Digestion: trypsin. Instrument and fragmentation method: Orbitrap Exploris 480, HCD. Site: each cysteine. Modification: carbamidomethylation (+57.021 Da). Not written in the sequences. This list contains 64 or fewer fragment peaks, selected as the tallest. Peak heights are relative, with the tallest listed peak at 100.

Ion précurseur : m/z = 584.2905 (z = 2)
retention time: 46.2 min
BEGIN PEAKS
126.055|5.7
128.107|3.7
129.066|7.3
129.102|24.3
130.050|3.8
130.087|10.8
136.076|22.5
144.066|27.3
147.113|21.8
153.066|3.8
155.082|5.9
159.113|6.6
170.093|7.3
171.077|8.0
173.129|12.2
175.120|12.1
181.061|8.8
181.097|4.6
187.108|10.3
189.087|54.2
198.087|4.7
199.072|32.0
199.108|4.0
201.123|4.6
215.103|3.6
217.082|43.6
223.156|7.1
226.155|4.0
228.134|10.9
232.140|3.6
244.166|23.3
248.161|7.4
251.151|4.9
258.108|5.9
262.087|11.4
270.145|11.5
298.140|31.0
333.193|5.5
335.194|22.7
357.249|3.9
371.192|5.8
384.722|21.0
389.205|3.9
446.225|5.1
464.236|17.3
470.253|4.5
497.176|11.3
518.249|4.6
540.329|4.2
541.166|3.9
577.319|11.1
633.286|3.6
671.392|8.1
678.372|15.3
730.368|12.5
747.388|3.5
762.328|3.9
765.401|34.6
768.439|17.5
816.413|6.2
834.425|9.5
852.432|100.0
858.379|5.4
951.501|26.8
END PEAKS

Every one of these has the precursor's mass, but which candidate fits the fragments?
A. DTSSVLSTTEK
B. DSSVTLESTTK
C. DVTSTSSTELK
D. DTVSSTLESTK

(D)
Matches (b and y ions) = 4 for A, 3 for B, 5 for C and 10 for D.

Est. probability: 0.99
Ion assignments: y(1)-H2O+ = 129.102 | y(1)-NH3+ = 130.087 | y(1)+ = 147.113 | int VS-CO = 159.113 | int TV-CO = 173.129 | int VS = 187.108 | a(2)+ = 189.087 | b(2)-H2O+ = 199.072 | int TV = 201.123 | b(2)+ = 217.082 | y(2)+ = 248.161 | b(3)-H2O+ = 298.140 | y(3)+ = 335.194 | int SSTL = 389.205 | y(4)-H2O+ = 446.225 | y(4)+ = 464.236 | y(5)+ = 577.319 | y(6)+ = 678.372 | y(7)-H2O+ = 747.388 | y(7)+ = 765.401 | y(8)-H2O+ = 834.425 | y(8)+ = 852.432 | y(9)+ = 951.501